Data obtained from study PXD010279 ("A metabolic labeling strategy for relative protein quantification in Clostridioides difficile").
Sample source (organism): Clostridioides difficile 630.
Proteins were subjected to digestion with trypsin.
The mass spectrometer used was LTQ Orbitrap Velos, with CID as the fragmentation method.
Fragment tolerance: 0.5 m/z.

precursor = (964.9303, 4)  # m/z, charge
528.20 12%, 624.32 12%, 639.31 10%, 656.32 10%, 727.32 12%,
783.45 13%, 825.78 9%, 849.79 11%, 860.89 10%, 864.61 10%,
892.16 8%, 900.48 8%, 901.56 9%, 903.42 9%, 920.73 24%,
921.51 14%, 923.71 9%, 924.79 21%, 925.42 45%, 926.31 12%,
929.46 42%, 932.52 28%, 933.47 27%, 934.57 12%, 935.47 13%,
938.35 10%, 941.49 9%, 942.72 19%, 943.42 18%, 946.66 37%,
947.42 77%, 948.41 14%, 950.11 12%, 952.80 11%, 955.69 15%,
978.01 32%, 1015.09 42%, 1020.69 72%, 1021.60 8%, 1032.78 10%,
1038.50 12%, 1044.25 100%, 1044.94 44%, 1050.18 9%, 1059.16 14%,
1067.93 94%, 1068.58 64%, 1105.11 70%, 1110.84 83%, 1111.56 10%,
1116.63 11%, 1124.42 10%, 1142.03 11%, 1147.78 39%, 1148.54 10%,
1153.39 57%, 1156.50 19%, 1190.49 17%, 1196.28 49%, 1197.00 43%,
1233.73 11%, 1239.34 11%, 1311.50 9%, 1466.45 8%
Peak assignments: 1124.42 = y9, 860.89 = y15^2, 1116.63 = y20^2, 1466.45 = y27^2, 978.01 = y27^3, 1020.69 = y28^3 +Q, 1044.25 = y29^3 +A, 1067.93 = y30^3 +A, 1110.84 = y31^3 +Q, 1153.39 = y32^3 +Q, 1196.28 = y33^3 +E, 528.20 = b5, 656.32 = b6 +Q, 727.32 = b7 +A, 1311.50 = b13, 947.42 = b19^2, 1156.50 = b33^3, 639.31 = b6-NH3
Ranked matches:
1. AAQEQQAAQGAEQAQDNGPKDDN(-17.03)VVDADFKEVDEDK | long shot, 35%
2. AAQEQQAAQGAEQAQDN(-17.03)GPKDDNVVDADFKEVDEDK | long shot, 20%
The doubt is over which residue is modified.
Neutral mass: 3855.692 Da